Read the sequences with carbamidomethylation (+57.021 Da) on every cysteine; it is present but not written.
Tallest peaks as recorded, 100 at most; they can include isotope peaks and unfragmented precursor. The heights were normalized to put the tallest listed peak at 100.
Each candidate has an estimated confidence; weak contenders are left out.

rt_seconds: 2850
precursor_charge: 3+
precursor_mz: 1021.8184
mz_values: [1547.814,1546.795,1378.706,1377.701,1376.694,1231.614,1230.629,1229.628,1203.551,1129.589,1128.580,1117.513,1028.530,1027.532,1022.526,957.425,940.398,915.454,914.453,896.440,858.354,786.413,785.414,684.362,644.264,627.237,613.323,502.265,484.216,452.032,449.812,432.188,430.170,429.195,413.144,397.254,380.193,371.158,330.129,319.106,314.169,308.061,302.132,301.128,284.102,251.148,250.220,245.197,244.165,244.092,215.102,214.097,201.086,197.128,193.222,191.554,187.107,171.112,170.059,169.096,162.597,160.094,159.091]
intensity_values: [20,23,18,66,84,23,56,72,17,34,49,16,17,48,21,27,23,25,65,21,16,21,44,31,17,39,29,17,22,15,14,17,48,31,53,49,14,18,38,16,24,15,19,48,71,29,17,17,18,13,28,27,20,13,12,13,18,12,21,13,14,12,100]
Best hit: WNEVDVDVVAECTGIFTTIETASEHLK (99%)
Elemental formula: C134H207N33O47S
Calculated monoisotopic mass: 3062.4543 Da
Precursor mass error: -6.8 ppm
Explained intensity: 80%
Cleavages seen: 15 of 26
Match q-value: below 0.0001
Source protein: Glyceraldehyde-3-phosphate dehydrogenase (Fjoh_4590, A5FB24)
Residues: 86-112
Organism: Flavobacterium johnsoniae
Observed mass: 3062.433 Da
Order not fixed by the main ion series: W1-N2, V4-D5, V6-D7, V9-T13, G14-I15, S23-E24, H25-K27
Peak annotations:
159.091 imm W
160.094 imm W iso1
171.112 internal VA
187.107 internal VD-CO
201.086 internal AE
215.102 internal VD
244.092 internal NE
251.148 internal HL
284.102 b2-NH3
301.128 b2
302.132 internal ETA
314.169 internal VDV
319.106 internal CTG
330.129 internal DVD
397.254 y3
413.144 b3-NH3
429.195 internal VDVD
430.170 b3
432.188 internal CTGI
613.323 y5
627.237 b5-NH3
644.264 b5
684.362 y6
785.414 y7
786.413 y7 iso1
858.354 b7
896.440 y8-H2O
914.453 y8
915.454 y8 iso1
940.398 b8-NH3
957.425 b8
1027.532 y9
1028.530 y9 iso1
1128.580 y10
1129.589 y10 iso1
1229.628 y11
1230.629 y11 iso1
1376.694 y12
1377.701 y12 iso1
1378.706 y12 iso2
1546.795 y14

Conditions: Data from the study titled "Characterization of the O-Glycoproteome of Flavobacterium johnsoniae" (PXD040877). Sampled organism(s): Flavobacterium johnsoniae UW101. The sample: strain: UW101; material: soluble fraction; extract: SDS-PAGE gel bands, trypsin digest. The proteins were cleaved with trypsin. MS used: Orbitrap Fusion Lumos.